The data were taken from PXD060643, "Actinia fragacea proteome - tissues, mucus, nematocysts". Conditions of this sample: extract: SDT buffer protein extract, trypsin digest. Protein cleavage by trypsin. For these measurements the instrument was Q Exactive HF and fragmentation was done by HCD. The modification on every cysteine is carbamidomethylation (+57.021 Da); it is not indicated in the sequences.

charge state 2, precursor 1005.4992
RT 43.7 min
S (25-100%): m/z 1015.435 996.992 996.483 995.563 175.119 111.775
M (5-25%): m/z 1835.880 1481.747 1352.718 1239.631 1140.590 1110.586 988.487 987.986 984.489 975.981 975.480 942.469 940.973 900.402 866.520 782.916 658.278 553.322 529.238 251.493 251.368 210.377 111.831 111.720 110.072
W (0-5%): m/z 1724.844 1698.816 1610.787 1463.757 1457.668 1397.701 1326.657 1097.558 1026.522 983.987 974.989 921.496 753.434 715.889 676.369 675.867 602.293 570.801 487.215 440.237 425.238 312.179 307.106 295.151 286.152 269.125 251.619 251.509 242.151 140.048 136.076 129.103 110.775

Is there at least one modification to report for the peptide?
No modification to report.

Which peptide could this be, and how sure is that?
ERNEELEDELTVLQHR (confidence 99%)

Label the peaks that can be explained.
996.992 -> parent-NH3++; 996.483 -> parent-H2O++; 175.119 -> y_1; 1015.435 -> b_8; 995.563 -> y_8; 940.973 -> y_15++; 1835.880 -> b_15; 110.072 -> imm H; 1110.586 -> y_9; 1352.718 -> y_11; 529.238 -> b_4; 866.520 -> y_7; 553.322 -> y_4; 658.278 -> b_5; 900.402 -> b_7; 1239.631 -> y_10; 1481.747 -> y_12; 286.152 -> b_2; 1698.816 -> b_14; 753.434 -> y_6; 1724.844 -> y_14; 312.179 -> y_2; 269.125 -> b_2-NH3; 1457.668 -> b_12; 295.151 -> y_2-NH3; 242.151 -> int. LQ; 440.237 -> y_3; 1610.787 -> y_13; 1463.757 -> y_12-H2O

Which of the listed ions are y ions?
y1, y2, y3, y4, y6, y7, y8, y9, y10, y11, y12, y13, y14 and y15.